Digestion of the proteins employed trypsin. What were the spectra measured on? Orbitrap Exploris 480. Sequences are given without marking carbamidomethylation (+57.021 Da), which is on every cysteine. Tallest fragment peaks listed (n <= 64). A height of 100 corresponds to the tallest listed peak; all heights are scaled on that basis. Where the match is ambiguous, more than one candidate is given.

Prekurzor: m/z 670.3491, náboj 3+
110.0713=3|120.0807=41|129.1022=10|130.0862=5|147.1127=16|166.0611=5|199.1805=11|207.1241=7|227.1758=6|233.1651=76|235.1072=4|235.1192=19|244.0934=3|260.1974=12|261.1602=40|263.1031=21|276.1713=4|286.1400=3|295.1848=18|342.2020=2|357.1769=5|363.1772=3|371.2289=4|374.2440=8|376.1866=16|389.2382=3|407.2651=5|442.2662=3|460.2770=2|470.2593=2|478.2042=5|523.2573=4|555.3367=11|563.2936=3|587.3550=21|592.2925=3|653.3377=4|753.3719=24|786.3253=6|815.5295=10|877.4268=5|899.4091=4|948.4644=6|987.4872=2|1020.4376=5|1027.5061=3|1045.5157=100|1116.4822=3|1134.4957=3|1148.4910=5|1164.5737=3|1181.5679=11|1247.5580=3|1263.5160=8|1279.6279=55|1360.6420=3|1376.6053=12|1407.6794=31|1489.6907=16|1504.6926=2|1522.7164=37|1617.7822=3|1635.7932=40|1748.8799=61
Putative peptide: FILLDGAPHPADSNTAEIK, probability 99%
Modified residues: none
Formula: C90H141N23O29
Mass error: -0.5 ppm
Matched intensity: 73%
Bonds covered: 12 of 18
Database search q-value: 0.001
Order taken from the database: F1-I2, G6-A7, P8-H9, D12-T15
Fragment ions: 147.11: y1 | 260.20: y2 | 389.24: y3 | 460.28: y4 | 877.43: y8 | 948.46: y9 | 1045.52: y10 | 523.26: y10^2 | 1279.63: y12 | 1407.68: y14 | 1522.72: y15 | 1635.79: y16 | 1748.88: y17 | 261.16: b2 | 374.24: b3 | 129.10: y1-18 | 130.09: y1-17 | 371.23: y3-18 | 442.27: y4-18 | 1027.51: y10-18 | 1164.57: y11-18 | 1504.69: y15-18 | 1617.78: y16-18 | 233.17: a2 | 199.18: internal IL-28 | 207.12: internal PH-28 | 227.18: internal IL | 235.12: internal PH | 244.09: internal DGA | 286.14: internal LDG | 342.20: internal LLD | 357.18: internal LDGA | 363.18: internal GAPH | 110.07: immonium H | 120.08: immonium F